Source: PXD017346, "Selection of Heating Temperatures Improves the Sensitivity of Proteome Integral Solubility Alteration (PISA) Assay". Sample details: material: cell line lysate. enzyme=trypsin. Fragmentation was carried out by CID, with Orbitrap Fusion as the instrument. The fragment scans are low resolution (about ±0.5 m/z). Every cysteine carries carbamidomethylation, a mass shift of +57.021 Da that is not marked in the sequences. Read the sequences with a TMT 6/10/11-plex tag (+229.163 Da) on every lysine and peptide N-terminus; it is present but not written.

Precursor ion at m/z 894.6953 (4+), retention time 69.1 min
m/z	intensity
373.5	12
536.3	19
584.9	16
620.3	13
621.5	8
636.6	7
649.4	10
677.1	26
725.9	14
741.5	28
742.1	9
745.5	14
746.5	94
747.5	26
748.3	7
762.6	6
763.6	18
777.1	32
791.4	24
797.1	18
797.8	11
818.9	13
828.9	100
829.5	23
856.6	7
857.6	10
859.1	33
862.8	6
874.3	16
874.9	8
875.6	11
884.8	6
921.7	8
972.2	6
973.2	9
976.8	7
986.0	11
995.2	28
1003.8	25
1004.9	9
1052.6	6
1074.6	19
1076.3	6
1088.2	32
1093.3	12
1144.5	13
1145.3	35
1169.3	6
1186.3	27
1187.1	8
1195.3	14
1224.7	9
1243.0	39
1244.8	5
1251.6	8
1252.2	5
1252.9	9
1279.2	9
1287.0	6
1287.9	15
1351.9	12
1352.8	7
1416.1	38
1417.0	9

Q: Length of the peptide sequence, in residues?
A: It has 26 residues.

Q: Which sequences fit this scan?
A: TQDHDENVALEACEFWLTLAEQPICK
Confidence: 99%

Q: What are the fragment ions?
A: y4 = 746.5, b19-H2O 2+ or b19-NH3 2+ = 1243.0, b22 2+ = 1416.1, b12 2+ = 777.1, b16 2+ = 1088.2, b15 2+ = 995.2, b11 2+ = 741.5, b18-H2O 2+ = 1186.3, y4 iso1 = 747.5, b10 2+ = 677.1, y6 or y14-H2O 2+ = 1003.8, y7 = 1074.6, y2 = 536.3, y5 = 874.3, b8 2+ = 584.9, b18 2+ = 1195.3, b17 2+ = 1144.5, b9 2+ = 620.3, b21 2+ = 1351.9, b15-H2O 2+ = 986.0, y3 = 649.4, b19 2+ = 1251.6, b14 2+ = 921.7, y17 2+ = 1169.3, b20 2+ = 1287.0, b7-NH3 = 1052.6

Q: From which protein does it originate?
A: Transportin-2 (TNPO2, O14787), residues 263 to 288.

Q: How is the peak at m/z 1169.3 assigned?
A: m/z 1169.3 is labelled y17 2+, which refers to the last 17 residues (LEACEFWLTLAEQPICK), charge 2+.

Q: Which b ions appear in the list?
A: b8, b9, b10, b11, b12, b14, b15, b16, b17, b18, b19, b20, b21 and b22.